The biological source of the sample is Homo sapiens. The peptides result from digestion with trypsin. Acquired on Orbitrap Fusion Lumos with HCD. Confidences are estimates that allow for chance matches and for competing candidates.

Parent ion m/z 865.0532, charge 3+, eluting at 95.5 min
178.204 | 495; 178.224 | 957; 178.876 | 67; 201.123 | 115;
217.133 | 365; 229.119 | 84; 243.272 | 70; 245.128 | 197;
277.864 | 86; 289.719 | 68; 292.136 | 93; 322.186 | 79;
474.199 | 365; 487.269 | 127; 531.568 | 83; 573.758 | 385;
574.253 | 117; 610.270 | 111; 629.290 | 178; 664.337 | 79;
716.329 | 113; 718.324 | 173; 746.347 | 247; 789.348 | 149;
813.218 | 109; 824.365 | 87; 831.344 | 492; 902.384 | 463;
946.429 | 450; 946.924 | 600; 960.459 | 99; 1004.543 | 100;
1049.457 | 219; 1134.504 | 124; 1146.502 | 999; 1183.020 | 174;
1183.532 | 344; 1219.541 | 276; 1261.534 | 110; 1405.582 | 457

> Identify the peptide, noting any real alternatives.
IDPFGGDPFK[GG]GSDPFASDC[Carbamidomethyl]FFR
Confidence: 99%

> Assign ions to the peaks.
322.186,y2
629.290,y4
831.344,y6
902.384,y7
1049.457,y8
1146.502,y9
573.758,y9++
1261.534,y10
1405.582,y12
824.365,y13++
1134.504,y19++
1183.020,y20++
229.119,b2
946.429,b9
201.123,a2
217.133,int PF-CO
245.128,int PF
474.199,int PFGGD
487.269,int PFK[GG]
746.347,int PFK[GG]GSD
1183.532,y20++ iso1

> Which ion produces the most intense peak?
The peak at m/z 1146.502 is assigned to y9, which represents the last 9 residues (PFASDCFFR), charge 1+.